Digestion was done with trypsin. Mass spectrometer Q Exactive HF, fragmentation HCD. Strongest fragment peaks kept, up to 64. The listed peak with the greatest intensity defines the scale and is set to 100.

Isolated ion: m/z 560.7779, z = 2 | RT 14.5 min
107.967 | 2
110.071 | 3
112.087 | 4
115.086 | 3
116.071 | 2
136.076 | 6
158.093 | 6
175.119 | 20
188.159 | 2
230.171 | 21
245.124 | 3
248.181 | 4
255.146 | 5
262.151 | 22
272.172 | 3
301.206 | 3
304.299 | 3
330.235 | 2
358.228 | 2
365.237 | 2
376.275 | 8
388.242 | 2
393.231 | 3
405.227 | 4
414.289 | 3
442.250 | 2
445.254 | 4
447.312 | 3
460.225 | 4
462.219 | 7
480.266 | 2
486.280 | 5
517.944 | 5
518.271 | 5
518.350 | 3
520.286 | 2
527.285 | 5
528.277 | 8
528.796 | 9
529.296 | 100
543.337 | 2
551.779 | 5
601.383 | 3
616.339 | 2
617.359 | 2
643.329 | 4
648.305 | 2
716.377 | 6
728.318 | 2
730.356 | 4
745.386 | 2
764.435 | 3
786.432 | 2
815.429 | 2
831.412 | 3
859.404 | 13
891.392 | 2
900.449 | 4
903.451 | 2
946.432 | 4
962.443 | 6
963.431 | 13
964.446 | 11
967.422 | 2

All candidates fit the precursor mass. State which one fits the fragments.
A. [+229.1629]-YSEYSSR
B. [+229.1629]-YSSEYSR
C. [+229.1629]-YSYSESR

C, sequence [+229.1629]-YSYSESR. b and y ions matched to peaks: 7 for A, 7 for B and 9 for C.

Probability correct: 98%
Ions assigned: y1 (175.119), y2 (262.151), y6 (728.318), b1 (393.231), b2 (480.266), b3 (643.329), b4 (730.356), b5 (859.404), b6 (946.432), y1-NH3 (158.093), y2-NH3 (245.124), a1 (365.237), a5 (831.412), precursor-H2O²⁺ (551.779), Imm-R-NH3 (112.087), Imm-Y (136.076), whole tag (230.171)